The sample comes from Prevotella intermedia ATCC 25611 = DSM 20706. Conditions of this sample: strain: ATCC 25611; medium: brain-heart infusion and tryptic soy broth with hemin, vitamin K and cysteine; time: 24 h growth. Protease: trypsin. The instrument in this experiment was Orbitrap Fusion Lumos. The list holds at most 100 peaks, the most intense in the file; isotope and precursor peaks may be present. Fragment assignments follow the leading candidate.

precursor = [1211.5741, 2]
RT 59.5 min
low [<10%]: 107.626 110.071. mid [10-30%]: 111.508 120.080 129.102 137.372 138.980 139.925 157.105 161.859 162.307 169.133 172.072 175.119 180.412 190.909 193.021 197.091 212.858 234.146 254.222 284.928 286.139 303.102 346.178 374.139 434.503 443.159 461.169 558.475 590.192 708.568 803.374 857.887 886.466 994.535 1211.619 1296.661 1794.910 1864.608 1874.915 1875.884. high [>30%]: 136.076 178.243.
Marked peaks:
136.076,Imm-Y
994.535,y9
303.102,b2
1296.661,y12
374.139,b3
590.192,b5-H2O
443.159,b4-H2O
129.102,y1-H2O
120.080,Imm-F
461.169,b4
Sequences that fit:
1. (ac)-MEASM(ox)YEILTNSPFFNGLTAK [0.90]
Molecular formula: C108H164N24O35S2
Calculated monoisotopic mass: 2421.1232 Da
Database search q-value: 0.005
Residues the ladder does not order: M1-E2, M5-L9, T10-S12, P13-K21